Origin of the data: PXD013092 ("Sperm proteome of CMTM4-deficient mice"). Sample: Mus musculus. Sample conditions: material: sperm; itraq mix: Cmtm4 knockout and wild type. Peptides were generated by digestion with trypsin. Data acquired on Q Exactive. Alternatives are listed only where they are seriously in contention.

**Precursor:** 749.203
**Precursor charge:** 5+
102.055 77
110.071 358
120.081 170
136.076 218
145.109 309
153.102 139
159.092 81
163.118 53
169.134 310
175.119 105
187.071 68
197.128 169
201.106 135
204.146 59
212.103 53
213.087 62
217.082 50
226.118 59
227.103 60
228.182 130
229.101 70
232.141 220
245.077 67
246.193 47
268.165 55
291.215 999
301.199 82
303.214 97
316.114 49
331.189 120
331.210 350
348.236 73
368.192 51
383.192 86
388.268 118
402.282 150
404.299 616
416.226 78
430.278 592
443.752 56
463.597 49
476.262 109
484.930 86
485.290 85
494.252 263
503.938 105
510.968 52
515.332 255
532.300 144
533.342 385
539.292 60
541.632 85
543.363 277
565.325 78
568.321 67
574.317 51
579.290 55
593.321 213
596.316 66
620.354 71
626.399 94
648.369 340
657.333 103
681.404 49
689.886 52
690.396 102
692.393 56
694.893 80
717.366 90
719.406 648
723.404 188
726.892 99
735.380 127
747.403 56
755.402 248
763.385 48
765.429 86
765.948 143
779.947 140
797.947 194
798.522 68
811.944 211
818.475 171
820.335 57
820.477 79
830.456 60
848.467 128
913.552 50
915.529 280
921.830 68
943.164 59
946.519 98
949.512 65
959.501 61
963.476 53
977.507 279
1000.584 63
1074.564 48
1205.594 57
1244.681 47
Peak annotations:
- y1, 291.215
- y2, 404.299
- y3, 533.342
- y4, 648.369
- y5, 719.406
- y6, 818.475
- y7, 915.529
- y10, 1244.681
- y14²⁺, 946.519
- b1, 232.141
- b2, 331.210
- b3, 430.278
- b4, 543.363
- b5, 690.396
- b12²⁺, 726.892
- b12³⁺, 484.930
- b13²⁺, 755.402
- b13³⁺, 503.938
- b14²⁺, 811.944
- b14³⁺, 541.632
- b23³⁺, 943.164
- y3-H2O, 515.332
- b5-CH4SO, 626.399
- a1, 204.146
- a2, 303.214
- a3, 402.282
- internal-PV-CO, 169.134
- internal-AD, 187.071
- internal-PV, 197.128
- internal-PM-CO, 201.106
- internal-PD, 213.087
- internal-DE-CO, 217.082
- internal-EP, 227.103
- internal-PM, 229.101
- internal-DE, 245.077
- internal-GIP, 268.165
- internal-ADE, 316.114
- internal-PDGI, 383.192
- internal-PDK(+144.10)YS, 735.380
- internal-PDK(+144.10)YSL, 848.467
- immonium E, 102.055
- immonium H, 110.071
- immonium Y, 136.076
- intact tag, 145.109
Candidate: (+144.10)-SVVLM(+15.99)SHLGRPDGIPMPDK(+144.10)YSLEPVADELK(+144.10)
Match confidence: high, 99%
Other possibilities: none close
Theoretical neutral mass: 3740.9847 Da | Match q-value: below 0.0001 | Protein: Phosphoglycerate kinase 2 (Pgk2, P09041) | Location: 57-86 | Protein's organism: Mus musculus | Residues the ladder does not order: S6-D12, P15-M16, P17-Y20, S21-E23